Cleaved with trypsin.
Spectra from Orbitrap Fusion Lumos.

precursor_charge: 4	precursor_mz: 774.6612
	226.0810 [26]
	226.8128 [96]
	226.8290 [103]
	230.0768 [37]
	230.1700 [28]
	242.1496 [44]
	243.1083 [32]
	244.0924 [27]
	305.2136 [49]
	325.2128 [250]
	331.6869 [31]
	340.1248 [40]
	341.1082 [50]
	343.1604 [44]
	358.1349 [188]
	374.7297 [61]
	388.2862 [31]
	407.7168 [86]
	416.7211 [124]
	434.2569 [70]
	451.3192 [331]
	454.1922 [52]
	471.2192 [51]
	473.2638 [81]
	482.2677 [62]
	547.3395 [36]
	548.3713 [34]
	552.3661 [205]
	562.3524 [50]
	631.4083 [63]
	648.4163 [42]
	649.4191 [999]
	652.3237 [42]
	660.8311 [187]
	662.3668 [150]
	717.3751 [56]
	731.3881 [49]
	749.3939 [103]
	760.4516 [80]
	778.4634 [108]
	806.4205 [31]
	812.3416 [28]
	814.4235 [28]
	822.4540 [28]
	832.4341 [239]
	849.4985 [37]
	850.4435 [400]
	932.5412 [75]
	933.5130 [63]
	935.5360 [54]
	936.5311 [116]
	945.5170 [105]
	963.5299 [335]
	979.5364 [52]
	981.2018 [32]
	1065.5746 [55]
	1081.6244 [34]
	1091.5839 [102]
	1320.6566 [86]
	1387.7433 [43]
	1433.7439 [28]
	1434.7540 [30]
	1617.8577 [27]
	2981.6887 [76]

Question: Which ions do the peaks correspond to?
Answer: 451.3192 -> y1 +K(+304.21), 552.3661 -> y2 +T, 649.4191 -> y3 +P, 325.2128 -> y3^2, 778.4634 -> y4 +E, 849.4985 -> y5 +A, 936.5311 -> y6 +S, 1065.5746 -> y7 +E, 434.2569 -> b1 +(+304.21)-E, 547.3395 -> b2 +L, 662.3668 -> b3 +D, 749.3939 -> b4 +S, 850.4435 -> b5 +T, 963.5299 -> b6 +I, 1091.5839 -> b7 +Q, 1320.6566 -> b9 +ND, 1433.7439 -> b10 +L, 1617.8577 -> b12 +LA, 631.4083 -> y3-18, 760.4516 -> y4-18, 731.3881 -> b4-18, 832.4341 -> b5-18, 945.5170 -> b6-18, 822.4540 -> a5, 935.5360 -> a6, 226.0810 -> int. GEG-18, 230.0768 -> int. ND, 242.1496 -> int. IQ, 243.1083 -> int. QN, 244.0924 -> int. GEG, 343.1604 -> int. NDL, 358.1349 -> int. QND, 471.2192 -> int. IQND, 305.2136 -> cleaved tag, 1434.7540 -> b10 isotope

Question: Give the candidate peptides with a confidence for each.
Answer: (+304.21)-ELDSTIQNDLLAGEGGLESAEPTK(+304.21)
Match confidence: very high, 99%